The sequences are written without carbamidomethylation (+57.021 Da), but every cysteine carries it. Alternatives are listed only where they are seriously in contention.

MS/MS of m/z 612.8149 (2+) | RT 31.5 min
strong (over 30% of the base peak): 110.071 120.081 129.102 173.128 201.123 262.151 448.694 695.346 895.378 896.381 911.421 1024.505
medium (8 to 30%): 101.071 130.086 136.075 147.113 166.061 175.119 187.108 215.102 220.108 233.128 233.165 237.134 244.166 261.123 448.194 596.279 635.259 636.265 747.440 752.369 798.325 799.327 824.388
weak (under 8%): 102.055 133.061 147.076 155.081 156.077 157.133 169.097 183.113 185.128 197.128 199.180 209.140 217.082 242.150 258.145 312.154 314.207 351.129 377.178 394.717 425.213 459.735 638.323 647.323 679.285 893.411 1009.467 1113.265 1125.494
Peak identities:
102.055  imm(E)
136.075  imm(Y)
173.128  a2
175.119  y1
183.113  b2-H2O
201.123  b2
262.151  y2
314.207  b3
425.213  y3
638.323  y6
695.346  y7
824.388  y8
893.411  y9-H2O
911.421  y9
1024.505  y10
Possible peptides: {"SLISEGGGVYSR": "very strong, 99%"}
Mods: none; Precursor mass error: +0.5 ppm; Bonds covered: 8 of 11; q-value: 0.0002; Observed mass: 1223.615 Da
Likely co-fragmented peptide: VDLPYEEDSR [z=2] - b2 215.102, y3 377.178, y5 635.259, y6 798.325, y7 895.378

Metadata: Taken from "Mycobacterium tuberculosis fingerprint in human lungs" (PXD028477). The study's record names Homo sapiens and Mycobacterium tuberculosis H37Rv. Proof-of-concept study testing whether pulmonary tuberculosis can be diagnosed from exhaled breath condensate (EBC) by detecting Mycobacterium tuberculosis lipids, lipoarabinomannan and proteins. Label-free proteomics compared individual EBCs from smear-positive adult TB patients and culture- or smear-positive children with healthy adults, healthy children and adults with bacterial pneumonia, and followed some children during anti-TB treatment. Conditions of this sample: material: exhaled breath condensate; extract: total protein, trypsin digest. Protein digestion was performed with trypsin. The mass spectrometer was Q Exactive HF-X.